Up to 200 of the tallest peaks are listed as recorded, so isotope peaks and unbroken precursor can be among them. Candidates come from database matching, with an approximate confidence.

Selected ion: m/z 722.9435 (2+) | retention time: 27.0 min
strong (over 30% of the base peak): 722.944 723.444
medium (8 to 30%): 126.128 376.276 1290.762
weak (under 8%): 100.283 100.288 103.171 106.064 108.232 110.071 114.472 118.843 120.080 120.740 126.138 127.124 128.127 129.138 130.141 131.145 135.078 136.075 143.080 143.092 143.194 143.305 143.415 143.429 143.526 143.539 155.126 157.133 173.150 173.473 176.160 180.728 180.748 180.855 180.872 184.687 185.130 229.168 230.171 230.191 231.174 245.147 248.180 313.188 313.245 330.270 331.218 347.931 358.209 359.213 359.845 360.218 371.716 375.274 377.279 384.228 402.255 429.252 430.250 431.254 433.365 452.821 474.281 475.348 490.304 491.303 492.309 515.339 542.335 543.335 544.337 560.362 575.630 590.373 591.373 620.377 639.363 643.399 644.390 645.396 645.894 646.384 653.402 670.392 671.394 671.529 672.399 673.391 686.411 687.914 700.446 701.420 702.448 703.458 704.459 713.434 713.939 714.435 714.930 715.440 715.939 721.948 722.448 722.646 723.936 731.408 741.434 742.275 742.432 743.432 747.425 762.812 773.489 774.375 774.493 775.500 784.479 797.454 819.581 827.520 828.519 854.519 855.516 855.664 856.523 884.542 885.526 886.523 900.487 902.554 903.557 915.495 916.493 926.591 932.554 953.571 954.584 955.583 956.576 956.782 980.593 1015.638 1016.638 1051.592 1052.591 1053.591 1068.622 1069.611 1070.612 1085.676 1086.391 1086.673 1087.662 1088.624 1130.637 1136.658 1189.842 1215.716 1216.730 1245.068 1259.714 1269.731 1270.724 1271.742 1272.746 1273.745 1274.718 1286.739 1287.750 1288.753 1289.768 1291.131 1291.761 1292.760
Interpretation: (+229.16)-EALQALVDK(+229.16), probability 99%
Modifications: a TMT 6/10/11-plex tag on the N-terminus and a TMT 6/10/11-plex tag on K9; Formula: C59[13C]8H115N13[15N]2O19; Theoretical neutral mass: 1443.8703 Da; Precursor error: +1.5 ppm; Explained intensity: 83%; Cleavages seen: 8 of 8; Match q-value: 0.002; Source protein: argininosuccinate synthase (CHLRE_09g416050v5, A8J506); Residues: 362-370; Observed mass: 1443.872 Da; Order not fixed by the main ion series: none
Fragment annotation:
ion	m/z
precursor++	722.944
precursor++ isotope	723.444
reporter	126.128
y1+	376.276
reporter	130.141
b8+	1069.611
whole tag	230.171
b4+	671.394
b5+	742.432
y5+	774.493
b6+	855.516
b3+	543.335
b2+	430.250
b1+	359.213
y6+	902.554
reporter	127.124
y4+	703.458
y8+	1086.673
y3+	590.373
y2+	491.303
b7+	954.584
precursor-NH3++	714.435
y7+	1015.638
b8+ isotope	1070.612
precursor-H2O++	713.939
b4+ isotope	672.399
b6+ isotope	856.523
b5+ isotope	743.432
a1+	331.218
y5+ isotope	775.500
precursor-NH3++ isotope	714.930
y6-NH3+	885.526
a2+	402.255
b7+ isotope	955.583
y1+ isotope	377.279
y6+ isotope	903.557
y7+ isotope	1016.638
a3+	515.339
a4+	643.399
y3+ isotope	591.373
b3+ isotope	544.337
y4+ isotope	704.459
b2+ isotope	431.254
y2+ isotope	492.309
y6-H2O+	884.542
int. ALQ	313.188
a6+	827.520
reporter	129.138
y6-NH3+ isotope	886.523
b8-NH3+	1052.591
b1+ isotope	360.218
int. ALQA	384.228
whole tag isotope	231.174
a7+	926.591
reporter	131.145
a6+ isotope	828.519
b8-NH3+ isotope	1053.591
b8-H2O+	1051.592
y2-NH3+	474.281
reporter	128.127
int. AL	185.130
int. AL-CO	157.133

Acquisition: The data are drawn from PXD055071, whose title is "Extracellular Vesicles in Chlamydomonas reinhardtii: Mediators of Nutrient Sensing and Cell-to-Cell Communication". Species sampled: Chlamydomonas reinhardtii. Recorded for this sample: material: extracellular vesicles from culture medium. The proteins were cleaved with trypsin. For these measurements the instrument was Orbitrap Fusion and fragmentation was done by HCD.